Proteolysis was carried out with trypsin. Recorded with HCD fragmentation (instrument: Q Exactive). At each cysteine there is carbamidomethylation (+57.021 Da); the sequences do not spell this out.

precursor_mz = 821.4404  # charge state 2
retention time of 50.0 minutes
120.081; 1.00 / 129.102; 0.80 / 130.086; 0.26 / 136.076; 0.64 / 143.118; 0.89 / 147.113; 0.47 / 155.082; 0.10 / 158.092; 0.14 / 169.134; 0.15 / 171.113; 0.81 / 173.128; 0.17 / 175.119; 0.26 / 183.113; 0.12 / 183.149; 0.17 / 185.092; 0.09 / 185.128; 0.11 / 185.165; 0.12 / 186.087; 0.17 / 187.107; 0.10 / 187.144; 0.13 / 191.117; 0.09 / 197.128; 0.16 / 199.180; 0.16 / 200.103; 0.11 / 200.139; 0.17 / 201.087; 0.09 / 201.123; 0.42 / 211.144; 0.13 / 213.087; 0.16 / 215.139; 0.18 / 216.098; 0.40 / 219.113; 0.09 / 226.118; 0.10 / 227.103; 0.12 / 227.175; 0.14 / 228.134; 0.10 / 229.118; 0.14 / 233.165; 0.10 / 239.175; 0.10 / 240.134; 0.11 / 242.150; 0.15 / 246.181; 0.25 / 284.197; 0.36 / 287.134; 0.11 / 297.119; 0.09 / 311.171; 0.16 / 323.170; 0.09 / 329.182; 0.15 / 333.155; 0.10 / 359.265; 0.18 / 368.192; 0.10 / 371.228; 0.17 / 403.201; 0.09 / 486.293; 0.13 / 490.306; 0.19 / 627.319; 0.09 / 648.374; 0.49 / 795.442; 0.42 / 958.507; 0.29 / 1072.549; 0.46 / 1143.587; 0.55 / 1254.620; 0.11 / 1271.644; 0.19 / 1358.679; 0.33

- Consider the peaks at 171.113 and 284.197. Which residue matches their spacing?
  Observed difference: 113.084. Matching residue: leucine or isoleucine (L/I). Residue mass: 113.084.

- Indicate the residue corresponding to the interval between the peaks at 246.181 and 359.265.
  They sit 113.084 apart, and that matches leucine or isoleucine (L/I) (residue mass 113.084).

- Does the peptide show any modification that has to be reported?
  No, none to report.

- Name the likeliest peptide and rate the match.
  1. GILSQANYFGTMLVK [99%]

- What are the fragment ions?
  147.11,y1
246.18,y2
359.27,y3
490.31,y4
648.37,y6
795.44,y7
958.51,y8
1072.55,y9
1143.59,y10
1271.64,y11
1358.68,y12
171.11,b2
284.20,b3
371.23,b4
129.10,y1-H2O
130.09,y1-NH3
1254.62,y11-NH3
627.32,y11-H2O^2
143.12,a2
158.09,int(AN-CO)
173.13,int(LS-CO)
183.11,int(LS-H2O)
186.09,int(AN)
199.18,int(IL-CO)
200.10,int(QA)
201.12,int(LS)
216.10,int(SQ)
227.18,int(IL)
287.13,int(SQA)
311.17,int(LSQ-H2O)
329.18,int(LSQ)
403.20,int(GTML)
120.08,immonium F
136.08,immonium Y

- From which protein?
  Phosphate acetyltransferase (pta, C7GFE6), residues 119 to 133.

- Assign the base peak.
  m/z 120.081 is labelled immonium F, which refers to the immonium ion of phenylalanine.